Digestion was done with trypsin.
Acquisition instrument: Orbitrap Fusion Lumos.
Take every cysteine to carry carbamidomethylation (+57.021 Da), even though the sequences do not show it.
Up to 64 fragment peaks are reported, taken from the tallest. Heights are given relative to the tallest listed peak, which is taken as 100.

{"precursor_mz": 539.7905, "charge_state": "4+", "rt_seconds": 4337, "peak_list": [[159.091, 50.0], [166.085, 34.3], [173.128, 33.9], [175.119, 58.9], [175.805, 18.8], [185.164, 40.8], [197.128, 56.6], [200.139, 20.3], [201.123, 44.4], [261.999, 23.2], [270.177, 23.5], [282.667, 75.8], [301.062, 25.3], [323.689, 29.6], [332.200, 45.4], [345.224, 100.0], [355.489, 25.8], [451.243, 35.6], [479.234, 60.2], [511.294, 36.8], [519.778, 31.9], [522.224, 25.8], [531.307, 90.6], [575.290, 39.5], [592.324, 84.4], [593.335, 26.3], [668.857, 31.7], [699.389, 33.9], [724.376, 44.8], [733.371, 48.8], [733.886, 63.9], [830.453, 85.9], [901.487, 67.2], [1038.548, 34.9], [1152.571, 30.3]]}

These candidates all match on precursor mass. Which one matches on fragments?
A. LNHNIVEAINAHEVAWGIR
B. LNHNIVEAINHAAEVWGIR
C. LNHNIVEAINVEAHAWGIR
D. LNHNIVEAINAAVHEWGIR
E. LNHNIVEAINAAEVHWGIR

Answer: B

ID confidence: 0.99
Assignments: 159.091: imm. W | 175.119: y1 | 200.139: a2 | 345.224: y3 | 451.243: y8++ | 479.234: b4 | 519.778: y9++ | 531.307: y4 | 575.290: b5-NH3 | 592.324: b5 | 668.857: y12++ | 724.376: y13-H2O++ | 733.371: y13++ | 830.453: y7 | 901.487: y8 | 1038.548: y9 | 1152.571: y10